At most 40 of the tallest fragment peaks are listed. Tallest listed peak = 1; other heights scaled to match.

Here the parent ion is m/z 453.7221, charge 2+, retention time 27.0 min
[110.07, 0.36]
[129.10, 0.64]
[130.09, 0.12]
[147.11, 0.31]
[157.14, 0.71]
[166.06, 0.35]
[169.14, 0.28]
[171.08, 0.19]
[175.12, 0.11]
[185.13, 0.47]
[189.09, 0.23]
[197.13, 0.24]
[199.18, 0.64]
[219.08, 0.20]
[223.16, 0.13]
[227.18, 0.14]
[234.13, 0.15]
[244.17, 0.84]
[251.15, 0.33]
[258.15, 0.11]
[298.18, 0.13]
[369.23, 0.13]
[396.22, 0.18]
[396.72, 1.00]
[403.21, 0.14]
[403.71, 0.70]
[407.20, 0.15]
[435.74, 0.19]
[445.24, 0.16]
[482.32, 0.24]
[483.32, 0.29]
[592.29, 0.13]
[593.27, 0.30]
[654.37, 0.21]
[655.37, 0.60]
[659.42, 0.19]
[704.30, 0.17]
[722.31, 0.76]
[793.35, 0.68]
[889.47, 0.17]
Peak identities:
* 147.11 = y1+ +K
* 407.20 = y3+ +ME
* 593.27 = y5+ +GE
* 722.31 = y6+ +E
* 793.35 = y7+ +A
* 185.13 = b2+ +LA
* 129.10 = y1-H2O+
* 130.09 = y1-NH3+
* 258.15 = y2-H2O+
* 704.30 = y6-H2O+
* 157.14 = a2+
Interpretation: LAEGEMEK
Chance of being right: 99%
Mods: none; Chemical formula: C37H63N9O15S; Monoisotopic mass: 905.4164 Da; Error: +14.6 ppm; Cleavages seen: 5 of 7; Organism: Carnobacterium maltaromaticum; Observed mass: 905.430 Da; Residues the ladder does not order: G4-E5, M6-E7

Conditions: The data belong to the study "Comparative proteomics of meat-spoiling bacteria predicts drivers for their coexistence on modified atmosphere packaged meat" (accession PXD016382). Five meat-spoiling bacteria (Brochothrix thermosphacta and four lactic acid bacteria of the genera Carnobacterium and Leuconostoc) were grown in a meat simulation medium under constant aeration with air, 100% N2, 30% CO2/70% O2 or 30% CO2/70% N2. The study asks how oxygen and carbon dioxide reshape each species' proteome, using label-free quantitative proteomics of exponential-phase cells from triplicate cultures. Recorded for this sample: material: bacterial cells; medium: meat simulation medium; time: exponential growth phase. Digestion protease: trypsin. Spectra were recorded on Q Exactive HF-X using HCD fragmentation.